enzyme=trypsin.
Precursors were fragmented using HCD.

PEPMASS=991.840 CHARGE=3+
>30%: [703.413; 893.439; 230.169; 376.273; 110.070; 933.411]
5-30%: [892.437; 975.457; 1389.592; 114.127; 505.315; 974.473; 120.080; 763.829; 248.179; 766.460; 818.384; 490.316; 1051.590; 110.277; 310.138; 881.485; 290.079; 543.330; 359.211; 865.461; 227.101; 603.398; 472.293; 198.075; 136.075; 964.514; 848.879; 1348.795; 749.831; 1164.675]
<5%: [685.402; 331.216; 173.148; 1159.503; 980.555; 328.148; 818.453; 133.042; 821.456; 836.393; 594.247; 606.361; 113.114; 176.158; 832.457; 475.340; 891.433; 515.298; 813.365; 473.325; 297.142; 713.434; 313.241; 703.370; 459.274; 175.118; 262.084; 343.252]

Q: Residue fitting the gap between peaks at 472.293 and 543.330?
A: With a residue mass of 71.037, alanine (A) matches the gap of 71.037.

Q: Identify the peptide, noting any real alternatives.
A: (tmt)-ELAC(cam)DDPETEHVALIAVDYLNK(tmt)
Probability: 0.99
Runners-up: n/a

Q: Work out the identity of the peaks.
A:
- 376.273: y1
- 490.316: y2
- 603.398: y3
- 766.460: y4
- 881.485: y5
- 980.555: y6
- 1051.590: y7
- 1164.675: y8
- 1348.795: y10
- 359.211: b1
- 472.293: b2
- 543.330: b3
- 818.384: b5
- 933.411: b6
- 1159.503: b8
- 1389.592: b10
- 763.829: b11++
- 813.365: b12++
- 848.879: b13++
- 331.216: a1
- 310.138: internal-PET-H2O
- 328.148: internal-PET
- 594.247: internal-PETEH
- 110.070: imm(H)
- 133.042: imm(C(cam))
- 136.075: imm(Y)
- 230.169: cleaved tag

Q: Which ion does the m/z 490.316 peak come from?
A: m/z 490.316 is y2: the last 2 residues (NK), charge 1+.

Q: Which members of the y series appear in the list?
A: y1, y2, y3, y4, y5, y6, y7, y8 and y10.

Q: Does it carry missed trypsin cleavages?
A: Missed sites: 0.